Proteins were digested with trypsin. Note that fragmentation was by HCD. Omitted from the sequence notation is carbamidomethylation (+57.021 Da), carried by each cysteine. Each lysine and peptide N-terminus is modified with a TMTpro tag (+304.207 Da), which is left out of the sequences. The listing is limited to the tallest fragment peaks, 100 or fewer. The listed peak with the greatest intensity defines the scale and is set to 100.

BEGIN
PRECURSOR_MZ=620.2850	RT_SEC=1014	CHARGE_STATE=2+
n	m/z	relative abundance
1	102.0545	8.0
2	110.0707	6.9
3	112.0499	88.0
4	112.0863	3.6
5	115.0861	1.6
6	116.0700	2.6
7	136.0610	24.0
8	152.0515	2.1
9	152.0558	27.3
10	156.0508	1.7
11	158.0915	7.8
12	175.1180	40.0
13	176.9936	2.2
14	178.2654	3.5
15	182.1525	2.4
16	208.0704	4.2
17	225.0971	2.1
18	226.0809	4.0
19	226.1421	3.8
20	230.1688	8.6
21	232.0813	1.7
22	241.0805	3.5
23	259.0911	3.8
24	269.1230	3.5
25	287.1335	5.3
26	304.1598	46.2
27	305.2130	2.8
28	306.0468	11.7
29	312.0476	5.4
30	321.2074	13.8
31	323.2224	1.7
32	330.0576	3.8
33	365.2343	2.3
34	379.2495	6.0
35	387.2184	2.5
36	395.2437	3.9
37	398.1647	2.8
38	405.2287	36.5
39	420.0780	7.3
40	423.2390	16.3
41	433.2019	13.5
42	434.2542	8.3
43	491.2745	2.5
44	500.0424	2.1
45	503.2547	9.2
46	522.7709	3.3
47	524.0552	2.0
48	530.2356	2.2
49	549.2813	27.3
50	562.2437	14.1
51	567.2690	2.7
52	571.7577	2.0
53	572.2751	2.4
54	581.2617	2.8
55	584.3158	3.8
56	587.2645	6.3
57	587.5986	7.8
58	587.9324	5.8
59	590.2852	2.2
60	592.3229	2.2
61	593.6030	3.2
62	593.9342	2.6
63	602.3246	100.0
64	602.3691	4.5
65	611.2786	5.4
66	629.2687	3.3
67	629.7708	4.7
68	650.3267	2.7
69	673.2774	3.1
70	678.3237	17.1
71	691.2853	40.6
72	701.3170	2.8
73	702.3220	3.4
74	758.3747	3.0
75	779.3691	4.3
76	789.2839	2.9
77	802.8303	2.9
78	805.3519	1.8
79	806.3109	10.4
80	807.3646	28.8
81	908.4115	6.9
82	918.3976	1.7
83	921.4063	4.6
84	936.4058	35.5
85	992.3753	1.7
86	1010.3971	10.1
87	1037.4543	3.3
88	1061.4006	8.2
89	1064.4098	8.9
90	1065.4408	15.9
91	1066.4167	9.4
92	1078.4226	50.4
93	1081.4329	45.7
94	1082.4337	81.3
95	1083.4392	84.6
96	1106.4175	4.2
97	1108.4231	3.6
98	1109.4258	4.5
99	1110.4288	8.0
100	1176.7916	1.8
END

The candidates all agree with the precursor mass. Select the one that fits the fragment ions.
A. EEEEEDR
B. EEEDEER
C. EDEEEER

Candidate C: EDEEEER.

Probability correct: 99%
Explained peaks:
304.1598: y2
691.2853: y5
175.1180: y1
936.4058: b5
807.3646: b4
549.2813: b2
678.3237: b3
1065.4408: b6
562.2437: y4
433.2019: y3
806.3109: y6
434.2542: b1
102.0545: E immonium
158.0915: y1-NH3
908.4115: a5
611.2786: parent-H2O 2+
287.1335: y2-NH3
779.3691: a4
112.0863: R-NH3 immonium
1037.4543: a6
673.2774: y5-H2O
789.2839: y6-NH3
305.2130: cleaved tag
650.3267: a3
918.3976: b5-H2O